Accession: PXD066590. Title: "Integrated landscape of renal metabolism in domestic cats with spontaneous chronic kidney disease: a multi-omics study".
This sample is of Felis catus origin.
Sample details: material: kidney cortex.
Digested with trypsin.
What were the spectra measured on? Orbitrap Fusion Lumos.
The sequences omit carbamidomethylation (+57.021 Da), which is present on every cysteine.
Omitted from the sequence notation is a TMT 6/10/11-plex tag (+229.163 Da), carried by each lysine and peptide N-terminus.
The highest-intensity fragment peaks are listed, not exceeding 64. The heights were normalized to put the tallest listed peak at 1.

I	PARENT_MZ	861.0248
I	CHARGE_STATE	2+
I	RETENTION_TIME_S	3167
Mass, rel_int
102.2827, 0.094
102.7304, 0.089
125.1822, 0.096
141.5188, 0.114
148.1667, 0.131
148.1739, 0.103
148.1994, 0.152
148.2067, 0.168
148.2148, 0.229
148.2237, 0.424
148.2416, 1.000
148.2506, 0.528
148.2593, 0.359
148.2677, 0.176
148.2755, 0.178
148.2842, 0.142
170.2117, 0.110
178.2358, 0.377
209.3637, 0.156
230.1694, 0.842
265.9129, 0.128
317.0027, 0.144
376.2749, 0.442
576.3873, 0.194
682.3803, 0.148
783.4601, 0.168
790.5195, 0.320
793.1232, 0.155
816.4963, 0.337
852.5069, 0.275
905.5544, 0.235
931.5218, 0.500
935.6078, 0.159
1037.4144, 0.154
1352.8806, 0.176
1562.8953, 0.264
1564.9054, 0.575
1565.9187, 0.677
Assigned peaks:
230.17: cleaved tag
931.52: b4
376.27: y1
816.50: b3
790.52: y5
852.51: prec-NH3^2
905.55: y6
576.39: y3
Likeliest peptide: NKDDITSLK
Posterior probability: 98%
Next best: -
Formula: C67[13C]12H136N15[15N]3O23 | Calculated mass: 1720.0339 Da | Mass error: +0.6 ppm | Backbone bonds with an ion: 4 of 8 | Source protein: Cubilin (CUBN, A0ABI7YTC7) | Position in protein: 85-93 | Order taken from the database: N1-D3, I5-T6, S7-L8